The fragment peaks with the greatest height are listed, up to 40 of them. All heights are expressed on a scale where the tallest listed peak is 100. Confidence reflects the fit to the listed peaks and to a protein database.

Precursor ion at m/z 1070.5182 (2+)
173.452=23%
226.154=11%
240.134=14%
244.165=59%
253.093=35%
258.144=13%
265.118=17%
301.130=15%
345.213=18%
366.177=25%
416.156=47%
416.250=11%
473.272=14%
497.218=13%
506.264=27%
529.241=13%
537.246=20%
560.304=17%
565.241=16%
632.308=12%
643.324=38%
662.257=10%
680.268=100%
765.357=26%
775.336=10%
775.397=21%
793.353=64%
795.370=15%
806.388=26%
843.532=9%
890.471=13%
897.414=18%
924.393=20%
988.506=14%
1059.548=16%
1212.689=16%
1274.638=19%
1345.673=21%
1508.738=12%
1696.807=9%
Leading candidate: KESVGMYATNANVTNSGATPK
How sure: 99%
Precursor mass error: -2.2 ppm; Backbone bonds with an ion: 13 of 20; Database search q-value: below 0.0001; Neutral mass: 2139.022 Da; Order taken from the database: K1-E2, S3-V4, G5-M6, T9-N10, N12-V13, T14-N15, P20-K21
Interpreted peaks: 226.154 y2-H2O+, 240.134 b2-H2O+, 244.165 y2+, 258.144 b2+, 345.213 y3+, 416.250 y4+, 473.272 y5+, 560.304 y6+, 632.308 b6+, 775.397 y8+, 795.370 b7+, 988.506 y10+, 1059.548 y11+, 1274.638 y13+, 1345.673 y14+, 1508.738 y15+, 1696.807 y17+

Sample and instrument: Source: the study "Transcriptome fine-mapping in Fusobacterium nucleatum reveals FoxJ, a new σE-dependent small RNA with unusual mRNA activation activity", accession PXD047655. This one is from Fusobacterium nucleatum subsp. nucleatum ATCC 23726. Conditions of this sample: strain: ATCC 23726; material: cells; genome: NZ_CP028109.1. The digest was prepared with trypsin. MS instrument: Orbitrap Fusion | fragmentation: HCD.